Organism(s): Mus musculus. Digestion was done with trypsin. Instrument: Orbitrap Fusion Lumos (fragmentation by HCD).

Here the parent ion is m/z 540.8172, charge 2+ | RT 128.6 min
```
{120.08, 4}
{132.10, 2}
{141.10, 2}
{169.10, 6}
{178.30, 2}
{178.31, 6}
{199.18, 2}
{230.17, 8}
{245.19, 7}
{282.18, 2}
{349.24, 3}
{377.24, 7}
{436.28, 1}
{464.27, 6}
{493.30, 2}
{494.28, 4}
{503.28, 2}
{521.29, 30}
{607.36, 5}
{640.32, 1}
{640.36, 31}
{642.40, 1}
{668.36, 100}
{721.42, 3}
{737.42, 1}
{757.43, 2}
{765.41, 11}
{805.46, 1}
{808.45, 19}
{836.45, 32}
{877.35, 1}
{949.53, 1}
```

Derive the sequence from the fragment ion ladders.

A neutral mass of 1079.620 Da follows from the precursor at m/z 540.8172 with charge 2+.

Reading from the N-terminal end, the b series starts at a proton (1.007):
b1 377.24: +376.23 = F with the terminal +229.16
b2 464.27: +87.03 = S
b3 521.29: +57.02 = G
b4 668.36: +147.07 = F
b5 765.41: +97.05 = P
b6 836.45: +71.04 = A
b7 949.53: +113.08 = L/I
Gap from the last b ion to MH+ - H2O: 113.09 = L/I

The peptide in the match is (tmt)-FSGFPALI, at 1079.622 Da by calculation. Note that the steps do not separate L from I.

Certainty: very strong
Peak identities:
mz,ion
132.10,y1
245.19,y2
377.24,b1
464.27,b2
521.29,b3
668.36,b4
765.41,b5
836.45,b6
949.53,b7
503.28,b3-H2O
349.24,a1
436.28,a2
493.30,a3
640.36,a4
737.42,a5
808.45,a6
141.10,int(PA-CO)
169.10,int(PA)
282.18,int(PAL)
120.08,imm(F)
230.17,cleaved tag